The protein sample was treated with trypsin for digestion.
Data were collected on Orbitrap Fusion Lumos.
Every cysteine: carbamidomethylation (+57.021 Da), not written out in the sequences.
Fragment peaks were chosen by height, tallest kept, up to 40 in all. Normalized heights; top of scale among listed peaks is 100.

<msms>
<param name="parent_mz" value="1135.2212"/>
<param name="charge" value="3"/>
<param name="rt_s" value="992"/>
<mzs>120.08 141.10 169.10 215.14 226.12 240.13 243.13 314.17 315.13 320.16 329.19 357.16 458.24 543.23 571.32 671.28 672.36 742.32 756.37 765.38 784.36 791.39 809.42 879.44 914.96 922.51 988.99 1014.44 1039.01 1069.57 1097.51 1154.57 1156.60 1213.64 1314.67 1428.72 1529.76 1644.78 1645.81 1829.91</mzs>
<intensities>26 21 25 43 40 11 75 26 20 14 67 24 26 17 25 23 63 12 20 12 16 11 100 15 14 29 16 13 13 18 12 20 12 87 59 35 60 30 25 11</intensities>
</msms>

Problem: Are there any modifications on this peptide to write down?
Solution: No, none.

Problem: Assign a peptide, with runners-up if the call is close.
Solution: LEAPAGMGEQLTETFALDTNTGSFLHTLEGPR - 99%

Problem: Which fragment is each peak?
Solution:
imm. F	120.08
int. AP-CO	141.10
int. AP	169.10
a2	215.14
int. PAG	226.12
int. APA	240.13
b2	243.13
b3	314.17
int. GEQ	315.13
int. TFA	320.16
y3	329.19
int. PAGM	357.16
y4	458.24
y5	571.32
y6	672.36
y14-H2O^2	756.37
y14^2	765.38
y7	809.42
y16^2	879.44
y17^2	914.96
y8	922.51
y19^2	1039.01
y9	1069.57
b11	1097.51
y10	1156.60
y11	1213.64
y12	1314.67
y13	1428.72
y14	1529.76
y15	1644.78
y31^2	1645.81